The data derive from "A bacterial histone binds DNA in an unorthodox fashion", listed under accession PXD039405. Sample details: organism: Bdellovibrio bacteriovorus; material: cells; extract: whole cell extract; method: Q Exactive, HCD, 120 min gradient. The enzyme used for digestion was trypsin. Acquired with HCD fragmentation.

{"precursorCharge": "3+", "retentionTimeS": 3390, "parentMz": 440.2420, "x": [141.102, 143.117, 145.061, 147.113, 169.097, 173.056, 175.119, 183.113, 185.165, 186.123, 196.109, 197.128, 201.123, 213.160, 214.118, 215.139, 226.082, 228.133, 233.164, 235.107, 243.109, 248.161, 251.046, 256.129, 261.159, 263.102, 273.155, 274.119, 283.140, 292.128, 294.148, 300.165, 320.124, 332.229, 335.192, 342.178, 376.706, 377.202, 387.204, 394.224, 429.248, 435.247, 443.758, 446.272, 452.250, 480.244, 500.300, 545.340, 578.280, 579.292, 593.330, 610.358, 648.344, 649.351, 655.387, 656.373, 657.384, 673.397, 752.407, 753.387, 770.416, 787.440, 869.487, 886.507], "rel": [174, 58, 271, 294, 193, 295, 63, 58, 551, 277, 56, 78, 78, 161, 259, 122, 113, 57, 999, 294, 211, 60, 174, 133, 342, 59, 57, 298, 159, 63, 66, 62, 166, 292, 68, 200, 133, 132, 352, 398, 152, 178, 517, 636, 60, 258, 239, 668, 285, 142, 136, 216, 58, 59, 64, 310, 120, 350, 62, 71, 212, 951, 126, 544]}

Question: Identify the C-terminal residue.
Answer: Lysine, i.e. K.

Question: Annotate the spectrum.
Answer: {"145.061": "a2", "147.113": "y1", "173.056": "b2", "185.165": "IV-CO internal", "186.123": "VN-CO internal", "213.160": "IV internal", "214.118": "VN internal", "228.133": "QV internal", "233.164": "FI-CO internal", "235.107": "DF-CO internal", "243.109": "NQ internal", "261.159": "FI internal", "263.102": "DF internal", "292.128": "a3", "300.165": "NK(cam) internal", "320.124": "b3", "332.229": "y2", "342.178": "VNQ internal", "394.224": "y6^2", "429.248": "y3-NH3", "435.247": "y7-NH3^2", "443.758": "y7^2", "446.272": "y3", "500.300": "y8^2", "545.340": "y4", "656.373": "y5-NH3", "673.397": "y5", "770.416": "y6-NH3", "787.440": "y6", "869.487": "y7-NH3", "886.507": "y7"}

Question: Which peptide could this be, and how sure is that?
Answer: GDFIVNQVNK(cam)K
Conf.: good

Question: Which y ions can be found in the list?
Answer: y1, y2, y3, y4, y5, y6, y7 and y8.

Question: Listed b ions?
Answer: b2 and b3.

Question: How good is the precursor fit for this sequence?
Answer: That is an error of +0.1 ppm, since the calculated m/z is 440.2420.